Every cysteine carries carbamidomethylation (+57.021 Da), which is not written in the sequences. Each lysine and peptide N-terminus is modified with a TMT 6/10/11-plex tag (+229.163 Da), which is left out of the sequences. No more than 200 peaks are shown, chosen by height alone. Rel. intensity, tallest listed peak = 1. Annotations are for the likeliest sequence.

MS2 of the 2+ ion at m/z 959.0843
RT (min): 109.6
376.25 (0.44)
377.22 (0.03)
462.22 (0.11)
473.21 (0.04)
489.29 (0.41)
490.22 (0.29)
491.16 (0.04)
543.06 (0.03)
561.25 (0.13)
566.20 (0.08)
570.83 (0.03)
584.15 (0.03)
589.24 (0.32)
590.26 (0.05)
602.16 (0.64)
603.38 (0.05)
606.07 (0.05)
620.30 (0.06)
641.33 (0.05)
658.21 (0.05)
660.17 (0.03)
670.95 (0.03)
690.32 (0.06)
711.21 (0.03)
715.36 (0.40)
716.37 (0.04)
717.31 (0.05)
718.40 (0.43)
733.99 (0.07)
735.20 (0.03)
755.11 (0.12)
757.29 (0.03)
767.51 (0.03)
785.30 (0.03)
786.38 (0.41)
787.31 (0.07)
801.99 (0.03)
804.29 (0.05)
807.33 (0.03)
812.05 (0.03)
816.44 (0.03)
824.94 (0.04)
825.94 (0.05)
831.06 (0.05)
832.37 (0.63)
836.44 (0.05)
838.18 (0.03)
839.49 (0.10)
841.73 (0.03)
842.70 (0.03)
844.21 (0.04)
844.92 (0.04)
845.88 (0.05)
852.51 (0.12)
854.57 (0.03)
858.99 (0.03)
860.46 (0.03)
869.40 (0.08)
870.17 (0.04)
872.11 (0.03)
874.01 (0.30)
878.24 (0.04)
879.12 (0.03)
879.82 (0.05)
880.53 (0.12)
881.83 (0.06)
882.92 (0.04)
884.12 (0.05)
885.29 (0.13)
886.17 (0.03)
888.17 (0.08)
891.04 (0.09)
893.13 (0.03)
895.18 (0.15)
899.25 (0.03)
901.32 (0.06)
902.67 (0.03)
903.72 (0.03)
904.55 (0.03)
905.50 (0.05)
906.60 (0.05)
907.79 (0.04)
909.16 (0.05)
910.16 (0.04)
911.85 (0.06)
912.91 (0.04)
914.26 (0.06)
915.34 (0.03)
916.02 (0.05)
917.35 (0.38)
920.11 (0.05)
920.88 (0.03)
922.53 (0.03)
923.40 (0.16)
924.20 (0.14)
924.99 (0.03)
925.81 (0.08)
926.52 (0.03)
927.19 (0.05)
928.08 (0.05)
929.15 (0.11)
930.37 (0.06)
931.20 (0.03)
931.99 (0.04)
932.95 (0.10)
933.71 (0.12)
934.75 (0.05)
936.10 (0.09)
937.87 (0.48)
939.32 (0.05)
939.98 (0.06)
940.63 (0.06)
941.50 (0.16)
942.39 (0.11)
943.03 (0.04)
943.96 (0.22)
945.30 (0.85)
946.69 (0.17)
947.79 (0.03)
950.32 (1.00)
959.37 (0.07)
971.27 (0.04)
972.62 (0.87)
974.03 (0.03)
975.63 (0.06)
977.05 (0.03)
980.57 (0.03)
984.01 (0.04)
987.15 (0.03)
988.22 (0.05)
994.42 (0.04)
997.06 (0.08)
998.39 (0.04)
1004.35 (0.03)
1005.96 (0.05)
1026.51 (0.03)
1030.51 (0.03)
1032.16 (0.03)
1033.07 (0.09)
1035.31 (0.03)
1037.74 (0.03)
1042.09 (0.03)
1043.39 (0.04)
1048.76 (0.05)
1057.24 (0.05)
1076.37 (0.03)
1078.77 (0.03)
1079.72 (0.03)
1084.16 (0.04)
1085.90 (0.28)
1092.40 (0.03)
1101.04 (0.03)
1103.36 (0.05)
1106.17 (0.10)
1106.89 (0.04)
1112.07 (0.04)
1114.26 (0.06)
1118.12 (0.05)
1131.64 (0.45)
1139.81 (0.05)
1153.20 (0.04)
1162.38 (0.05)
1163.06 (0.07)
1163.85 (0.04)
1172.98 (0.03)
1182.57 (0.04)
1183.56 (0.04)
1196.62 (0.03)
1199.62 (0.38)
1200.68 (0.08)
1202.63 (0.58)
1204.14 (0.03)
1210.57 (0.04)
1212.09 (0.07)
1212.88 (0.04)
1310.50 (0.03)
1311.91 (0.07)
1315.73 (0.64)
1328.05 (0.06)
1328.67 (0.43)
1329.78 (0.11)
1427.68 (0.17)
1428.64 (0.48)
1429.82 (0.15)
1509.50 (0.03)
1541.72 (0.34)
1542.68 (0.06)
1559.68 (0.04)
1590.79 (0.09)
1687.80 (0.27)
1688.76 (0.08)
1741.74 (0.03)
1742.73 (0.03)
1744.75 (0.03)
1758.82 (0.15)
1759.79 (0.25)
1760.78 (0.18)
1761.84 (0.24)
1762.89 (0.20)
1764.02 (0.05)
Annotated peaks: y1 = 376.25; y1 M+1 = 377.22; a2 = 462.22; y2 = 489.29; a3 = 561.25; b3 = 589.24; b3 M+1 = 590.26; y3 = 602.16; a4 = 690.32; y4 = 715.36; y4 M+1 = 716.37; b4 = 718.40; y5 = 786.38; y5 M+1 = 787.31; b5 = 832.37; b6 = 945.30; prec-H2O 2+ = 950.32; y6 = 972.62; y7 = 1085.90; b7 = 1131.64; y8 = 1199.62; y8 M+1 = 1200.68; b8 = 1202.63; b9 = 1315.73; y9 = 1328.67; y9 M+1 = 1329.78; y10 = 1427.68; b10 = 1428.64; b10 M+1 = 1429.82; b11 = 1541.72; b11 M+1 = 1542.68; y11 = 1590.79
Putative peptide: PYVENIWALLLK
Chance of being right: 99%
Not ruled out: n/a
Formula: C88[13C]8H151N17[15N]2O21; Precursor error: -0.0 ppm; Explained intensity: 51%; Backbone bonds with an ion: 11 of 11; Protein match: Cullin-associated NEDD8-dissociated protein 1 (Cand1, Q6ZQ38); Species: Mus musculus

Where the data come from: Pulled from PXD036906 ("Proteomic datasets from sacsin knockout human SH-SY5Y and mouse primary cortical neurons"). Sample: Mus musculus. The proteins were cleaved with trypsin. Fragmentation mode: CID. Fragment m/z values are accurate only to about 0.5.